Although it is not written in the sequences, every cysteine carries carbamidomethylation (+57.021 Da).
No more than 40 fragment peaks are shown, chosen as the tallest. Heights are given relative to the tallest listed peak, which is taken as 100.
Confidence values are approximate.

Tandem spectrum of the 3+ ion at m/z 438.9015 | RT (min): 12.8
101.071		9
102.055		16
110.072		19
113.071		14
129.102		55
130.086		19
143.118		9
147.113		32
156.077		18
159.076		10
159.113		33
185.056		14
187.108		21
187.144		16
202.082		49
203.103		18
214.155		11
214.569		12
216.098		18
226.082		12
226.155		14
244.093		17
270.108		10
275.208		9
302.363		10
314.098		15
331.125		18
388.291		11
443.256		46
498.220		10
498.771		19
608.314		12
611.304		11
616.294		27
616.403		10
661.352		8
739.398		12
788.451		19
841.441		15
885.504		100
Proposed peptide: VSNQ[+0.9840]PGDEVLKK
Certainty: low, 60%
Lower-ranked matches: VSN[+0.9840]QPGDEVLKK (low, 40%)
Too few site-determining ions to place the modification firmly.
Organism: Legionella pneumophila
Observed mass: 1313.683 Da
Assignments, taking the likeliest candidate: 885.504 [y8], 129.102 [y1-H2O], 202.082 [internal SN], 443.256 [y8 2+], 159.113 [a2], 147.113 [y1], 187.108 [b2], 498.771 [y9-H2O 2+], 130.086 [y1-NH3], 788.451 [y7], 331.125 [internal SNQ[+0.9840]], 216.098 [internal NQ[+0.9840]-CO], 244.093 [internal NQ[+0.9840]], 102.055 [E immonium], 608.314 [y11 2+], 388.291 [y3], 611.304 [internal PGDEVL], 270.108 [internal PGD], 616.403 [y5], 498.220 [internal PGDEV], 275.208 [y2]

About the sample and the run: The sample derives from Legionella pneumophila. Proteins were digested with trypsin. Precursors were fragmented using HCD; instrument: Q Exactive.